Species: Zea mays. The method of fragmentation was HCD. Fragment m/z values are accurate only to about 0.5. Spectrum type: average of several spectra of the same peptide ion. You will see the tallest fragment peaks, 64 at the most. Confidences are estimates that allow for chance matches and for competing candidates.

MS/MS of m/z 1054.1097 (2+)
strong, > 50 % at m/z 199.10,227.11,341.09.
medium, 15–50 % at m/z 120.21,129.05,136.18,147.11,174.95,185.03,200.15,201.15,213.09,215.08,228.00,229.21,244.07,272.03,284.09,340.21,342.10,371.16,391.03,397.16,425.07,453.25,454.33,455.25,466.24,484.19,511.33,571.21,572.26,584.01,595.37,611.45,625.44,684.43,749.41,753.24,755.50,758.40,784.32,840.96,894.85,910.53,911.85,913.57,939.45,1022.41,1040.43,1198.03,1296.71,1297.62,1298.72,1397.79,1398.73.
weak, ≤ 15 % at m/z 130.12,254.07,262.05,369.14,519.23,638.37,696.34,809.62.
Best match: LIILGSITGNTNTLAGNIPPK, probability 99%
Chemical formula: C94H163N25O29
Bond coverage: 12 of 20
Residues whose order the peaks leave open: G5-I7, G9-N12, G16-I18
Explained peaks: y1 147.11, y2 244.07, y3 341.09, y6 625.44, y7 696.34, y8 809.62, y9 910.53, y13 1296.71, y14 1397.79, b2 227.11, b3 340.21, b4 453.25, b13 1298.72, y1-18 129.05, a2 199.10, y13 isotope 1297.62, y14 isotope 1398.73